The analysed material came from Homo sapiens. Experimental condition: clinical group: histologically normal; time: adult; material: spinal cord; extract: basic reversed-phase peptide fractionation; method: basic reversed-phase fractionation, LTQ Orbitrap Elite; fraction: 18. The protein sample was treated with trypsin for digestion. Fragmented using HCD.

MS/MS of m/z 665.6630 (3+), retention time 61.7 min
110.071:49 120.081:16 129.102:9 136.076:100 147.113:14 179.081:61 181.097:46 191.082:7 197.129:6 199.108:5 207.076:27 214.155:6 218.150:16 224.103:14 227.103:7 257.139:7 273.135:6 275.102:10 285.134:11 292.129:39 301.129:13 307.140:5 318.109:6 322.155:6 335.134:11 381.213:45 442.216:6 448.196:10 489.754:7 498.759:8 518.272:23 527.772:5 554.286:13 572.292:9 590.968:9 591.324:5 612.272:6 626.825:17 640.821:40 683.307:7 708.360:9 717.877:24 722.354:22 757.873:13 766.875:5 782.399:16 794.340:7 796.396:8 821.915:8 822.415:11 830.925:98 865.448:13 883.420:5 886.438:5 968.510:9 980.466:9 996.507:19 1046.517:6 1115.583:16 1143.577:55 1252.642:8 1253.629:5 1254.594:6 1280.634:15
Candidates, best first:
1. [+43.0058]-YQPEGGRDAISIFHYAK (prob. 99%)
Modified residues: carbamylation on the N-terminus
Monoisotopic mass: 1993.9646 Da
Cleavages seen: 9 of 16
Protein: Myelin protein P0 (MPZ, P25189)
Species: Homo sapiens
Observed mass: 1993.967 Da
Order not fixed by the main ion series: G5-I10, S11-F13
Peak identities:
* 110.071 = imm(H)
* 120.081 = imm(F)
* 129.102 = y1-H2O
* 136.076 = imm(Y)
* 147.113 = y1
* 179.081 = a1
* 199.108 = internal PE-CO
* 207.076 = b1
* 218.150 = y2
* 227.103 = internal PE
* 257.139 = internal FH-CO
* 273.135 = internal HY-CO
* 285.134 = internal FH
* 301.129 = internal HY
* 307.140 = a2
* 318.109 = b2-NH3
* 335.134 = b2
* 381.213 = y3
* 448.196 = internal FHY
* 518.272 = y4
* 554.286 = y15+++
* 612.272 = internal PEGGRD
* 717.877 = y13++
* 782.399 = y14++
* 821.915 = y15-H2O++
* 822.415 = y15-NH3++
* 830.925 = y15++
* 865.448 = y7
* 886.438 = y16-NH3++